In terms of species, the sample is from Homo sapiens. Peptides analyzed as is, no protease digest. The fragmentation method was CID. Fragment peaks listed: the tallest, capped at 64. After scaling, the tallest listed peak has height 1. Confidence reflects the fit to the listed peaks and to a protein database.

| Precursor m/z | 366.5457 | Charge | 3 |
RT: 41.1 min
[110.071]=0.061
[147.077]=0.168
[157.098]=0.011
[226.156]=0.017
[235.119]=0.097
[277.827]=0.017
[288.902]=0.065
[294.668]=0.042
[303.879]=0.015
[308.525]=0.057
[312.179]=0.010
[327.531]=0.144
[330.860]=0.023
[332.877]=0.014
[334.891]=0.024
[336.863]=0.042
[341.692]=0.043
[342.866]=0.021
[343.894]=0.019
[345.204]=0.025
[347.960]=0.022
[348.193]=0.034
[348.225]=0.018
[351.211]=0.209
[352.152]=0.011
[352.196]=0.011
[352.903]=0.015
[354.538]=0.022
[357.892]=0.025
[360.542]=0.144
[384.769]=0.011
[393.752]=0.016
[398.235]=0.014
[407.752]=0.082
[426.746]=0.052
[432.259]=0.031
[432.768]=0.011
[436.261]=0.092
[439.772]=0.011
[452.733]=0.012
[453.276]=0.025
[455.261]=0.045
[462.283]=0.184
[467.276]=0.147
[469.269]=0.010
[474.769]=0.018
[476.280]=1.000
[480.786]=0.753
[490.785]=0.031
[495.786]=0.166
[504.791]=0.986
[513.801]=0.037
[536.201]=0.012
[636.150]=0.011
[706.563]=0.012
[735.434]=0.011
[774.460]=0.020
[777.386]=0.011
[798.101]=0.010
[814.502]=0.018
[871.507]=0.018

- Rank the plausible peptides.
  HPKYRIGVGA - 99%

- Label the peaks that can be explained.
  Imm-H	110.071
y2	147.077
internal GV	157.098
internal PK	226.156
b2	235.119
b5^2	341.692
b3-H2O	345.204
precursor-H2O^3	360.542
b6^2	398.235
b7^2	426.746
y8^2	432.259
b8-H2O^2	467.276
b8^2	476.280
y9^2	480.786
b9-H2O^2	495.786
b9^2	504.791